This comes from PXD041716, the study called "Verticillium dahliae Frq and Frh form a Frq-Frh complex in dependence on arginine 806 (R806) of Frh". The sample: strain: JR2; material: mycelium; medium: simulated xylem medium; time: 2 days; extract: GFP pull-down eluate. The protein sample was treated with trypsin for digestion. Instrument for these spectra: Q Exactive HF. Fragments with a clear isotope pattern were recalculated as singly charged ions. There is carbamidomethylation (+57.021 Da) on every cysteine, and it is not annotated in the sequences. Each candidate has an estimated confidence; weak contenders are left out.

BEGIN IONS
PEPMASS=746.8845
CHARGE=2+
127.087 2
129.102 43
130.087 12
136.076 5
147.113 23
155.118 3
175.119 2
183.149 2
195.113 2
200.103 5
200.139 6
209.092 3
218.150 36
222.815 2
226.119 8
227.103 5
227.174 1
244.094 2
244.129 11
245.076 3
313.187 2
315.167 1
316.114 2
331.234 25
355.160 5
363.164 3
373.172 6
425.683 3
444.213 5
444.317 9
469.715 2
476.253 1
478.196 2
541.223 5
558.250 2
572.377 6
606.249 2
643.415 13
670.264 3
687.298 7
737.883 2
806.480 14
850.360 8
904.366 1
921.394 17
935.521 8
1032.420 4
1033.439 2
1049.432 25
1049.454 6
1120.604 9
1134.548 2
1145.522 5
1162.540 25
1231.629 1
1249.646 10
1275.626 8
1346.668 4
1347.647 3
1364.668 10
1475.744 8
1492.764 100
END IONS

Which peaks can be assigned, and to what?
| m/z | ion |
|---|---|
| 1492.76 | precursor+ |
| 129.10 | y1-H2O+ |
| 218.15 | y2+ |
| 1162.54 | b10+ |
| 331.23 | y3+ |
| 147.11 | y1+ |
| 921.39 | b8+ |
| 806.48 | y7+ |
| 643.42 | y6+ |
| 130.09 | y1-NH3+ |
| 244.13 | b2+ |
| 1364.67 | y12+ |
| 1249.65 | y11+ |
| 1120.60 | y10+ |
| 444.32 | y4+ |
| 226.12 | b2-H2O+ |
| 1275.63 | b11+ |
| 850.36 | b7+ |
| 935.52 | y8+ |
| 687.30 | b6+ |
| 200.14 | y2-H2O+ |
| 572.38 | y5+ |
| 1049.45 | b9+ |
| 373.17 | b3+ |
| 1145.52 | b10-NH3+ |
| 444.21 | b4+ |
| 541.22 | b5-NH3+ |
| 136.08 | Y immonium |
| 200.10 | internal-AQ |
| 227.10 | b2-NH3+ |
| 355.16 | b3-H2O+ |
| 1032.42 | b9-NH3+ |
| 1346.67 | b12+ |
| 670.26 | b6-NH3+ |
| 245.08 | internal-DE |
| 363.16 | internal-YAQ |
| 425.68 | b7++ |
| 1347.65 | y12-NH3+ |
| 1134.55 | a10+ |
| 244.09 | internal-NE |
| 313.19 | internal-AQI |
| 316.11 | internal-DEA |
| 478.20 | internal-ANEY |
| 558.25 | b5+ |
| 737.88 | precursor-H2O++ |
| 1231.63 | y11-H2O+ |
| 904.37 | b8-NH3+ |
| 227.17 | internal-IL |
| 476.25 | internal-YAQI |

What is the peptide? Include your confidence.
1. KDEANEYAQILAK	0.99

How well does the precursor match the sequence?
Calculated m/z 746.8857 implies an error of -1.7 ppm.

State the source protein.
40S ribosomal protein S6 (BJF96_g298, A0A366NXJ3), residues 205 to 217.